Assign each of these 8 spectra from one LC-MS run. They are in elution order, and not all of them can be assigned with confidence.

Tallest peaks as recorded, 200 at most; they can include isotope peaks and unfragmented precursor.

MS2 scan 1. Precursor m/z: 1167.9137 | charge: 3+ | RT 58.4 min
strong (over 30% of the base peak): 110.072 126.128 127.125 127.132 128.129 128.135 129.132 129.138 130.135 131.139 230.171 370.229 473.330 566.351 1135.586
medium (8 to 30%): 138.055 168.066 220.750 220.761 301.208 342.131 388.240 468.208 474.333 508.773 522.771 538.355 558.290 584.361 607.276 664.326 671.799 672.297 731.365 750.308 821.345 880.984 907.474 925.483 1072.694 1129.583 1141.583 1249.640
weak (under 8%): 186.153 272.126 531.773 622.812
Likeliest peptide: [TMT6plex]-AS[Phospho]PVPEDHAEAAGAEQGGESTEGNAK[TMT6plex]PK[TMT6plex], probability 90%
Measured neutral mass: 3500.719 Da
Fragment matches:
110.072 → immonium H
126.128 → reporter ion
127.125 → reporter ion
127.132 → reporter ion
128.129 → reporter ion
128.135 → reporter ion
129.132 → reporter ion
129.138 → reporter ion
130.135 → reporter ion
131.139 → reporter ion
230.171 → tag ion
272.126 → AEA internal
301.208 → b1
342.131 → PED internal
370.229 → b2-H3PO4
468.208 → b2
473.330 → y2
474.333 → y2 iso1
522.771 → b8-H3PO4 2+
558.290 → b9-H3PO4 2+
566.351 → b4-H3PO4
607.276 → b9 2+
622.812 → b10-H3PO4 2+
664.326 → b4
671.799 → b10 2+
672.297 → b10 2+ iso1
880.984 → y13 2+
907.474 → b7-H3PO4
1072.694 → y6

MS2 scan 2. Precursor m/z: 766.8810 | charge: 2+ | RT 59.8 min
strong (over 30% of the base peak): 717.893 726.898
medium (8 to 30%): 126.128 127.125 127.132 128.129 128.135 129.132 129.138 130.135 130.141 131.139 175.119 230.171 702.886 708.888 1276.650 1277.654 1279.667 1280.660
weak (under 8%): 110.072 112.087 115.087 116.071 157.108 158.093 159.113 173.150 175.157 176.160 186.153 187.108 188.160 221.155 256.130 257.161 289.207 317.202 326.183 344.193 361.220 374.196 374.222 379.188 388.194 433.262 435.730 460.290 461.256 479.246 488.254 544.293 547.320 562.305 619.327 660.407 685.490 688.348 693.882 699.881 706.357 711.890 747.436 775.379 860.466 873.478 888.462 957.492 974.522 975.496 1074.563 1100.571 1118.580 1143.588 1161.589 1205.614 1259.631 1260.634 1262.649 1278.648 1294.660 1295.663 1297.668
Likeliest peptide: [TMT6plex]-SGSTGS[Phospho]SLSVSVR, probability 80% or [TMT6plex]-SGSTGSS[Phospho]LSVSVR, probability 20%
Measured neutral mass: 1531.747 Da
Fragment matches (best match):
112.087 → immonium R-NH3
126.128 → reporter ion
127.125 → reporter ion
127.132 → reporter ion
128.129 → reporter ion
128.135 → reporter ion
129.132 → reporter ion
129.138 → reporter ion
130.135 → reporter ion
130.141 → reporter ion
131.139 → reporter ion
157.108 → y1-H2O
158.093 → y1-NH3
159.113 → SV-CO internal
175.119 → y1
187.108 → SV internal
230.171 → tag ion
257.161 → y2-NH3
289.207 → a1
317.202 → b1
344.193 → y3-NH3
361.220 → y3
374.222 → b2
433.262 → a3
460.290 → y4
461.256 → b3
544.293 → b4-H2O
547.320 → y5
562.305 → b4
619.327 → b5
660.407 → y6
688.348 → b6-H3PO4
717.893 → precursor-H3PO4 2+
747.436 → y7
775.379 → b7-H3PO4
873.478 → y9-H3PO4
888.462 → b8-H3PO4
974.522 → y10-H3PO4
975.496 → b9-H3PO4
1074.563 → b10-H3PO4
1118.580 → y12-H3PO4
1161.589 → b11-H3PO4

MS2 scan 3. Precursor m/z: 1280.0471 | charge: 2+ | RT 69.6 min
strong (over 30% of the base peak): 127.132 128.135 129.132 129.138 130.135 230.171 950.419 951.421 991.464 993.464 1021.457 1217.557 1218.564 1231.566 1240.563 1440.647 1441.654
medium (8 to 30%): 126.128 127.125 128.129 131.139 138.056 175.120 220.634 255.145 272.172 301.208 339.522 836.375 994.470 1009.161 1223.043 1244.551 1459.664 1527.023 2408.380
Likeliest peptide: [TMT6plex]-ASGSGSC[Carbamidomethyl]NAPGS[Phospho]PEGSSQLC[Carbamidomethyl]SPR, probability 90%
Measured neutral mass: 2558.080 Da
Fragment matches:
126.128 → reporter ion
127.125 → reporter ion
127.132 → reporter ion
128.129 → reporter ion
128.135 → reporter ion
129.132 → reporter ion
129.138 → reporter ion
130.135 → reporter ion
131.139 → reporter ion
175.120 → y1
230.171 → tag ion
255.145 → y2-NH3
272.172 → y2
301.208 → b1
836.375 → b7
950.419 → b8
991.464 → y9
993.464 → a9
994.470 → a9 iso1
1021.457 → b9
1217.557 → y11
1218.564 → y11 iso1
1244.551 → b12-H3PO4
1440.647 → y14-H3PO4
1441.654 → y14-H3PO4 iso1

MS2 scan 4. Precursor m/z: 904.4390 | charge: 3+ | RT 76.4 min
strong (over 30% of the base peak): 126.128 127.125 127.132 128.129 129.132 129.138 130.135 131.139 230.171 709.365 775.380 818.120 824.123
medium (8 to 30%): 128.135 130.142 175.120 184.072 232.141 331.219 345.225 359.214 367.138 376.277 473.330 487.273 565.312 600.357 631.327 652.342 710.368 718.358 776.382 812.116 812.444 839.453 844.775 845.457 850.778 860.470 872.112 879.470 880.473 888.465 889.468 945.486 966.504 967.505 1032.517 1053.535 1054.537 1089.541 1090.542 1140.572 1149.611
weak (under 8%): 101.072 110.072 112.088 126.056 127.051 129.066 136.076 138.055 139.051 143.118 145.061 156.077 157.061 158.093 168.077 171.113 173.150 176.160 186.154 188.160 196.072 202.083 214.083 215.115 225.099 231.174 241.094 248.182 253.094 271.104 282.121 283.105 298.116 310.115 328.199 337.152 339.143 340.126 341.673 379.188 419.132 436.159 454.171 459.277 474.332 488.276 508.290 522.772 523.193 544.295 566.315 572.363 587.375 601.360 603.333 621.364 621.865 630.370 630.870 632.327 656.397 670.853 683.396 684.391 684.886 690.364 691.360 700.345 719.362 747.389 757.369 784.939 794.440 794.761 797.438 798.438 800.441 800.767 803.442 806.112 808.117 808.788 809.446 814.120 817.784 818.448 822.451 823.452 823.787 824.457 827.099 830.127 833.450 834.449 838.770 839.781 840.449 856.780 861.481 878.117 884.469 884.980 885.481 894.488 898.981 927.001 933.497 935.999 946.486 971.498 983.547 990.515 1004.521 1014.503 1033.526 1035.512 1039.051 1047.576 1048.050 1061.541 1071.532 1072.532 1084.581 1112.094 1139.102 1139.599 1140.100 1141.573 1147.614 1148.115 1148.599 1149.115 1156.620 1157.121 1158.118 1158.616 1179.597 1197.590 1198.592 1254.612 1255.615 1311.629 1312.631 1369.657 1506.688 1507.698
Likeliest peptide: [TMT6plex]-EQLM[Oxidation]NS[Phospho]SLGSGTASLRS[Phospho]NPK[TMT6plex], probability 25% or [TMT6plex]-EQLM[Oxidation]NSS[Phospho]LGSGTASLRS[Phospho]NPK[TMT6plex], probability 15% or [TMT6plex]-EQLM[Oxidation]NSSLGS[Phospho]GTASLRS[Phospho]NPK[TMT6plex], probability 10% or [TMT6plex]-EQLM[Oxidation]NS[Phospho]SLGSGTAS[Phospho]LRSNPK[TMT6plex], probability 10%
Measured neutral mass: 2710.295 Da
Fragment matches (best match):
101.072 → immonium Q
112.088 → immonium R-NH3
126.128 → reporter ion
127.125 → reporter ion
127.132 → reporter ion
128.129 → reporter ion
128.135 → reporter ion
129.132 → reporter ion
129.138 → reporter ion
130.135 → reporter ion
130.142 → reporter ion
131.139 → reporter ion
230.171 → tag ion
231.174 → tag ion iso1
331.219 → a1
359.214 → b1
376.277 → y1
459.277 → a2
473.330 → y2
474.332 → y2 iso1
487.273 → b2
488.276 → b2 iso1
572.363 → a3
587.375 → y3
600.357 → b3
601.360 → b3 iso1
621.364 → y10-H3PO4 2+
621.865 → y10-H3PO4 2+ iso1
656.397 → y4-H3PO4
683.396 → b4-CH4SO
747.389 → b4
797.438 → b5-CH4SO
798.438 → b5-CH4SO iso1

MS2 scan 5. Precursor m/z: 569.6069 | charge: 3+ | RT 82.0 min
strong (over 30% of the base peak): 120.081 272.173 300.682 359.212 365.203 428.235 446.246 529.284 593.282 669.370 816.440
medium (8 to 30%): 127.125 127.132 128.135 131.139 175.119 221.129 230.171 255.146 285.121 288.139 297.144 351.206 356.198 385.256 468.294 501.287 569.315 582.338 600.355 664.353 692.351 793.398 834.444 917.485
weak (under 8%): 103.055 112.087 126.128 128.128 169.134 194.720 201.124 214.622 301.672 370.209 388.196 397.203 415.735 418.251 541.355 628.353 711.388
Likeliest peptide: [TMT6plex]-ESM[Oxidation]VTFSNT[Phospho]LPR, probability 95%
Measured neutral mass: 1705.799 Da
Fragment matches:
112.087 → immonium R-NH3
120.081 → immonium F
126.128 → reporter ion
127.125 → reporter ion
127.132 → reporter ion
128.128 → reporter ion
128.135 → reporter ion
131.139 → reporter ion
175.119 → y1
201.124 → VT internal
230.171 → tag ion
255.146 → y2-NH3
272.173 → y2
359.212 → b1
385.256 → y3
418.251 → a2
428.235 → b2-H2O
446.246 → b2
468.294 → y4-H3PO4
529.284 → b3-CH4SO
582.338 → y5-H3PO4
593.282 → b3
628.353 → b4-CH4SO
664.353 → a4
669.370 → y6-H3PO4
692.351 → b4
793.398 → b5
816.440 → y7-H3PO4
917.485 → y8-H3PO4

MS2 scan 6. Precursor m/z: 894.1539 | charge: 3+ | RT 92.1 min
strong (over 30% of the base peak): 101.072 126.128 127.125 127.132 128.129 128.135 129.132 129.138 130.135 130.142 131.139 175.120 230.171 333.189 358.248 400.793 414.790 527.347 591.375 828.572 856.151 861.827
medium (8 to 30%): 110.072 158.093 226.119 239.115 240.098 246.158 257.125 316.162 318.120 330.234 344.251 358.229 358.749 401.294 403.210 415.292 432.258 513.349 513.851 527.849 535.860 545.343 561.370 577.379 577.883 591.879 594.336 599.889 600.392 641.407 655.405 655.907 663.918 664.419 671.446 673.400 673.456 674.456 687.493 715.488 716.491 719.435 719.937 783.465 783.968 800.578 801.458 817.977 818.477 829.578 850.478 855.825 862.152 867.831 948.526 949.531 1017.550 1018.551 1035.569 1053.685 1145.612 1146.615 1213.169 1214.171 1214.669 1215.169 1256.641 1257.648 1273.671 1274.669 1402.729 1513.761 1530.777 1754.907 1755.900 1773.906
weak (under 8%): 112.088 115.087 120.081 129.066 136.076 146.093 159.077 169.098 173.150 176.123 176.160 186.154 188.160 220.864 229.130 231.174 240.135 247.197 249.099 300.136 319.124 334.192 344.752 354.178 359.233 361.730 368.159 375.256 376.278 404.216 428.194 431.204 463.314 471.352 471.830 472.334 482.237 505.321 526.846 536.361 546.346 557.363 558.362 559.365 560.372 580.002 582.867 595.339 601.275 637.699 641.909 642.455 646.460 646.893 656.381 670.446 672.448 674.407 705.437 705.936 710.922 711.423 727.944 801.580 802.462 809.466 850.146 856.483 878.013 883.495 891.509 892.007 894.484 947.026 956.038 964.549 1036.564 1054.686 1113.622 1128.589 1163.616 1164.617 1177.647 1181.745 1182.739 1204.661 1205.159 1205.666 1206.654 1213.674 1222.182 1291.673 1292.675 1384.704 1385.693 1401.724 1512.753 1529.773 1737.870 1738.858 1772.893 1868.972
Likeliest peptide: [TMT6plex]-QK[TMT6plex]LPQQQQQS[Phospho]FQQLVSAR, probability 99%
Measured neutral mass: 2679.440 Da
Fragment matches:
101.072 → immonium Q
112.088 → immonium R-NH3
120.081 → immonium F
126.128 → reporter ion
127.125 → reporter ion
127.132 → reporter ion
128.129 → reporter ion
128.135 → reporter ion
129.132 → reporter ion
129.138 → reporter ion
130.135 → reporter ion
130.142 → reporter ion
131.139 → reporter ion
158.093 → y1-NH3
159.077 → SA internal
175.120 → y1
176.123 → y1 iso1
226.119 → PQ internal
229.130 → y2-NH3
230.171 → tag ion
231.174 → tag ion iso1
246.158 → y2
257.125 → QQ internal
316.162 → y3-NH3
330.234 → a1
333.189 → y3
334.192 → y3 iso1
354.178 → PQQ internal
358.229 → b1
358.248 → b2 2+
358.749 → b2 2+ iso1
359.233 → b1 iso1
414.790 → b3 2+
415.292 → b3 2+ iso1
432.258 → y4
463.314 → b4 2+
471.352 → K[TMT6plex]L internal
482.237 → PQQQ internal
527.347 → b5 2+
527.849 → b5 2+ iso1
545.343 → y5
546.346 → y5 iso1
582.867 → b6-NH3 2+
591.375 → b6 2+
591.879 → b6 2+ iso1
646.893 → b7-NH3 2+
655.405 → b7 2+
655.907 → b7 2+ iso1
673.400 → y6
674.407 → y6 iso1
687.493 → a2
710.922 → b8-NH3 2+
715.488 → b2
716.491 → b2 iso1
719.435 → b8 2+
719.937 → b8 2+ iso1
783.465 → b9 2+
783.968 → b9 2+ iso1
800.578 → a3
801.458 → y7
801.580 → a3 iso1
802.462 → y7 iso1
817.977 → b10-H3PO4 2+
818.477 → b10-H3PO4 2+ iso1
828.572 → b3
829.578 → b3 iso1
891.509 → b11-H3PO4 2+
892.007 → b11-H3PO4 2+ iso1
948.526 → y8
949.531 → y8 iso1
1017.550 → y9-H3PO4
1018.551 → y9-H3PO4 iso1
1053.685 → b5
1054.686 → b5 iso1
1145.612 → y10-H3PO4
1146.615 → y10-H3PO4 iso1
1181.745 → b6
1182.739 → b6 iso1
1273.671 → y11-H3PO4
1274.669 → y11-H3PO4 iso1
1401.724 → y12-H3PO4
1402.729 → y12-H3PO4 iso1
1529.773 → y13-H3PO4
1530.777 → y13-H3PO4 iso1
1754.907 → y15-H3PO4

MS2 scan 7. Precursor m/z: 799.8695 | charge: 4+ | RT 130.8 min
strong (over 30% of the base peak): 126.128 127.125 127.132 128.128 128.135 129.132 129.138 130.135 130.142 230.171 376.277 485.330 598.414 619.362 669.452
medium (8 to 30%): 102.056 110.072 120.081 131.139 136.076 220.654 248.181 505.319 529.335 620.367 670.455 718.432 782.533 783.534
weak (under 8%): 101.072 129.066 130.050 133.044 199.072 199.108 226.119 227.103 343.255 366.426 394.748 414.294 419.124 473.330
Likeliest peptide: [TMT6plex]-LAALALAS[Phospho]SENSST[Phospho]PEEC[Carbamidomethyl]EEVNEK[TMT6plex], probability 20% or [TMT6plex]-LAALALASS[Phospho]ENSST[Phospho]PEEC[Carbamidomethyl]EEVNEK[TMT6plex], probability 10% or [TMT6plex]-LAALALAS[Phospho]SENS[Phospho]STPEEC[Carbamidomethyl]EEVNEK[TMT6plex], probability 10% or [TMT6plex]-LAALALASSENS[Phospho]ST[Phospho]PEEC[Carbamidomethyl]EEVNEK[TMT6plex], probability 10%
Measured neutral mass: 3195.449 Da
Fragment matches (best match):
102.056 → immonium E
126.128 → reporter ion
127.125 → reporter ion
127.132 → reporter ion
128.128 → reporter ion
128.135 → reporter ion
129.132 → reporter ion
129.138 → reporter ion
130.135 → reporter ion
130.142 → reporter ion
131.139 → reporter ion
133.044 → immonium C(cam)
199.108 → PE-CO internal
227.103 → PE internal
230.171 → tag ion
343.255 → b1
376.277 → y1
414.294 → b2
419.124 → EEC[Carbamidomethyl] internal
485.330 → b3
505.319 → y2
598.414 → b4
619.362 → y3
620.367 → y3 iso1
669.452 → b5
670.455 → b5 iso1
718.432 → y4
782.533 → b6
783.534 → b6 iso1

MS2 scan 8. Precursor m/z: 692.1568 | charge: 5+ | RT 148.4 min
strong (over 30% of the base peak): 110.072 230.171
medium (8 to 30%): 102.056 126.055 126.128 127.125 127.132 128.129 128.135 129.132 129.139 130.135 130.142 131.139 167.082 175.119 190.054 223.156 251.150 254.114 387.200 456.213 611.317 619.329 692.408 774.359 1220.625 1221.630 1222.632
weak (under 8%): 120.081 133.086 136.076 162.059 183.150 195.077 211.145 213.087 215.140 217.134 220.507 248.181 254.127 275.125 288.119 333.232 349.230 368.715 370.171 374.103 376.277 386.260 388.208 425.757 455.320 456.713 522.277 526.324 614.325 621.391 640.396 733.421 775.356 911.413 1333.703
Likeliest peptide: [Acetyl]-M[Oxidation]DS[Phospho]PPK[TMT6plex]LTGETLIVHHIPLVHC[Carbamidomethyl]QVPDR, probability 70% or [Acetyl]-M[Oxidation]DSPPK[TMT6plex]LTGET[Phospho]LIVHHIPLVHC[Carbamidomethyl]QVPDR, probability 10% or [Acetyl]-M[Oxidation]DSPPK[TMT6plex]LT[Phospho]GETLIVHHIPLVHC[Carbamidomethyl]QVPDR, probability 10%
Measured neutral mass: 3455.748 Da
Fragment matches (best match):
102.056 → immonium E
110.072 → immonium H
126.128 → reporter ion
127.125 → reporter ion
127.132 → reporter ion
128.129 → reporter ion
128.135 → reporter ion
129.132 → reporter ion
129.139 → reporter ion
130.135 → reporter ion
130.142 → reporter ion
131.139 → reporter ion
162.059 → a1
175.119 → y1
183.150 → IP-CO internal
190.054 → b1
211.145 → IP internal
213.087 → PD internal
215.140 → LT internal
223.156 → HI-CO internal
230.171 → tag ion
251.150 → HI internal
275.125 → HH internal
288.119 → TGE internal
370.171 → y3-NH3
374.103 → b3-H3PO4
387.200 → y3
388.208 → HHI internal
455.320 → PK[TMT6plex] internal
456.213 → y7 2+
456.713 → y7 2+ iso1
614.325 → y5
774.359 → y6
775.356 → y6 iso1
911.413 → y7
1220.625 → y10
1221.630 → y10 iso1
1222.632 → y10 iso2
1333.703 → y11

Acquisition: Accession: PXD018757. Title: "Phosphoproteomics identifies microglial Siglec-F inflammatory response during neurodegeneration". Sample organism: Mus musculus. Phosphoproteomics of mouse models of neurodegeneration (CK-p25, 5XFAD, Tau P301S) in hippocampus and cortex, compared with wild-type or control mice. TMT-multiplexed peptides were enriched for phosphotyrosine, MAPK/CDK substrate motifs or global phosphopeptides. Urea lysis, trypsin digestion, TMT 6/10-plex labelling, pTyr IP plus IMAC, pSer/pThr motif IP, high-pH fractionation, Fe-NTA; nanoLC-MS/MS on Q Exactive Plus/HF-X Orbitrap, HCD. Conditions of this sample: method: TMT labelled, phosphopeptide enrichment, LC-MS/MS. Enzyme: trypsin. Dissociation method: HCD.